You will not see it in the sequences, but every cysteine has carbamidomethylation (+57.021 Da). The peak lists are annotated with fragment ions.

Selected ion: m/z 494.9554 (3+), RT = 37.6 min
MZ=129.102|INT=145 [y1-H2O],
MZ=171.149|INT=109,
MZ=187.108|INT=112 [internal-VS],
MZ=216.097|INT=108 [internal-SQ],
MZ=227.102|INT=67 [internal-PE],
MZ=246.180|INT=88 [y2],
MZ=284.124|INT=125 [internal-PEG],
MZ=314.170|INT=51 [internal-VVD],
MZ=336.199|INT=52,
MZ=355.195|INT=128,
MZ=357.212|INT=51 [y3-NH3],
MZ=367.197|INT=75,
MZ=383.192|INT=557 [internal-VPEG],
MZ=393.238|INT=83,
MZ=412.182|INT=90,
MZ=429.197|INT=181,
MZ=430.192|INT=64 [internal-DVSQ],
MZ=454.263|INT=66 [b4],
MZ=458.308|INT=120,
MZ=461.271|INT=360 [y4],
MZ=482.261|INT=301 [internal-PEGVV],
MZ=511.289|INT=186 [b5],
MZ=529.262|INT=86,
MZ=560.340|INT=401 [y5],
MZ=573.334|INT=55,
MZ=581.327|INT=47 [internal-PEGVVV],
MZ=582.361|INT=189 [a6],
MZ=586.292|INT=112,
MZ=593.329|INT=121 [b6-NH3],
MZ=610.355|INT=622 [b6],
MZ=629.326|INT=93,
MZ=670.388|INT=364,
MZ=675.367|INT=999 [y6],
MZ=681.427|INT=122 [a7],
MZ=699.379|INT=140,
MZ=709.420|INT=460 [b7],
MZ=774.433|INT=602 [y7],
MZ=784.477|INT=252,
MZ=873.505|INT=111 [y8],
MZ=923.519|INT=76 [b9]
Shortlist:
1) KVPEGVVVDVSQVK, 0.99
Elemental formula: C66H115N17O21; Theoretical neutral mass: 1481.8453 Da; Precursor error: -0.7 ppm; Bond coverage: 8 of 13; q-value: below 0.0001; Source protein: protein disulfide-isomerase (SMACR_01494, A0A8S8ZG83); Position in protein: 445-458; Species: Sordaria macrospora; Observed mass: 1481.844 Da
Probably mixed in: RADKDIIPDVAIR (3+, m/z 494.62): 458.31 -> y4 | 573.33 -> y5 | 586.29 -> b5 | 670.39 -> y6 | 699.38 -> b6

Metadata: The sample under study is from Sordaria macrospora. Experimental condition: strain: R19027 (wild type); genotype: wild type; genome: PRJNA391581; material: mycelium; time: 7 days; medium: BMM liquid medium; method: trypsin digestion, pH 8. Digestion was done with trypsin.